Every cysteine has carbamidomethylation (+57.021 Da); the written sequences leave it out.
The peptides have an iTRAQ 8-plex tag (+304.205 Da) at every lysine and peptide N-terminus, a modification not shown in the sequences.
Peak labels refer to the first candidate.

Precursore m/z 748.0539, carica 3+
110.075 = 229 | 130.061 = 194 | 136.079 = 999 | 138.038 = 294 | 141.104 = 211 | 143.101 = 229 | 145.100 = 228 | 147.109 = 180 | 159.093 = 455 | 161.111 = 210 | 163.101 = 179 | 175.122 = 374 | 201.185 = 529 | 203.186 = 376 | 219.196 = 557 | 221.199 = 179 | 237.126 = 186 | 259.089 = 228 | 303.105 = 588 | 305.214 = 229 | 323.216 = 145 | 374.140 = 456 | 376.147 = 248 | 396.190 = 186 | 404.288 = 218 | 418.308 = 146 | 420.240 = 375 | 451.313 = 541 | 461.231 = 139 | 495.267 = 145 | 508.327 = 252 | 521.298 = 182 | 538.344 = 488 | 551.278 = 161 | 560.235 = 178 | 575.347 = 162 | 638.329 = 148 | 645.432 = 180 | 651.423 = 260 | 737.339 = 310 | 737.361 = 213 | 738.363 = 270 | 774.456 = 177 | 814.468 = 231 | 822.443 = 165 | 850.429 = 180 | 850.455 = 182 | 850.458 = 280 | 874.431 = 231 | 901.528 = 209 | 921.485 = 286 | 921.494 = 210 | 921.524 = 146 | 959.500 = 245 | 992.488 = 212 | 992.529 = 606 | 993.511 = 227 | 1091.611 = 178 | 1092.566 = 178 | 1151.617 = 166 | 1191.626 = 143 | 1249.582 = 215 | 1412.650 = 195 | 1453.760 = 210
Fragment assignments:
451.31 → y1 +K
538.34 → y2 +S
651.42 → y3 +I
901.53 → y5 +SY
1151.62 → y7 +YS
420.24 → b1 +D
737.36 → b4 +TSE
850.46 → b5 +L
921.49 → b6 +A
992.53 → b7 +A
136.08 → immonium Y
305.21 → intact tag
ID: DTSELAAVYSSYISK (90%)
Theoretical neutral mass: 2241.1990 Da
Precursor mass error: -26.3 ppm
Share of listed intensity explained: 27%
Backbone bonds with an ion: 10 of 14
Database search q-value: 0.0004
Neutral mass: 2241.140 Da
Order not fixed by the main ion series: T2-E4, Y9-S10, S11-Y12

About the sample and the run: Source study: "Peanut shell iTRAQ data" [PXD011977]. The analysed material came from Arachis hypogaea. Recorded for this sample: run type: fraction series; material: shell; extract: high-pH reversed-phase peptide fraction; itraq channels: mixed treatment conditions. The peptides result from digestion with trypsin. Measured on TripleTOF 5600.